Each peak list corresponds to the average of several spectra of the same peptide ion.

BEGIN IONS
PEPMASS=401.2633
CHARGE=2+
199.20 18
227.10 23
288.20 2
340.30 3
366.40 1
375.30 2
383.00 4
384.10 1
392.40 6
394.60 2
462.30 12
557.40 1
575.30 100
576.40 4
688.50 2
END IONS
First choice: IILSSIR (60%); or LILSSLR (40%)
Mass alone cannot separate the I and L versions.
Peak assignments for the leading candidate: 199.20 is a(2), 227.10 is b(2), 288.20 is y(2), 340.30 is b(3), 375.30 is y(3), 392.40 is parent-H2O^2, 462.30 is y(4), 557.40 is y(5)-H2O, 575.30 is y(5), 576.40 is y(5) iso1, 688.50 is y(6)

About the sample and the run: The sample material stems from Schizosaccharomyces pombe. Fragmentation technique: CID. The fragment scans are low resolution (about ±0.5 m/z).